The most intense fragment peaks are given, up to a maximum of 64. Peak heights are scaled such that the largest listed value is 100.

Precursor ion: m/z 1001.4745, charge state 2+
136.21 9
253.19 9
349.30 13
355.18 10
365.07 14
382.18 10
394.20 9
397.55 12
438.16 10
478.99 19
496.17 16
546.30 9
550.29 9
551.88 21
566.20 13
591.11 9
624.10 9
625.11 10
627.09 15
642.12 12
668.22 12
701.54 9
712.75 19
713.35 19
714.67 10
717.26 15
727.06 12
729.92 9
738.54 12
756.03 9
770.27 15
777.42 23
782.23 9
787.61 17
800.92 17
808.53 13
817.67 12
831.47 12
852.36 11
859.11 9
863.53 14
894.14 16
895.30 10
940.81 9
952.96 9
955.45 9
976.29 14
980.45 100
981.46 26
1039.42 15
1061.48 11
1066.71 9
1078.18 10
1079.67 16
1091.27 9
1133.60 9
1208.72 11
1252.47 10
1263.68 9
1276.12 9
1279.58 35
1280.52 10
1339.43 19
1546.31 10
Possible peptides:
  SM[Oxidation]M[Oxidation]NGGLAEVPGLSFNFAK	confident, 99%
Chemical formula: C87H136N22O28S2; Theoretical neutral mass: 2000.9336 Da; Error: +0.4 ppm; Explained intensity: 34%; Neutral mass: 2000.934 Da
Annotation: 365.07 -> y3, 382.18 -> b3, 478.99 -> b4-NH3 or y4, 496.17 -> b4, 713.35 -> y6, 777.42 -> b8-NH3, 980.45 -> y9, 981.46 -> y9 M+1, 1061.48 -> y10-H2O, 1079.67 -> y10, 1208.72 -> y11, 1279.58 -> y12, 1280.52 -> y12 M+1

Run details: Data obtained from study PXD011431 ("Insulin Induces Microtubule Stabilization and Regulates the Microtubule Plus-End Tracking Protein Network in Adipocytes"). Organisms in this study: Rattus norvegicus and Mus musculus. Fragments were measured at unit resolution, so match them within 0.5 m/z.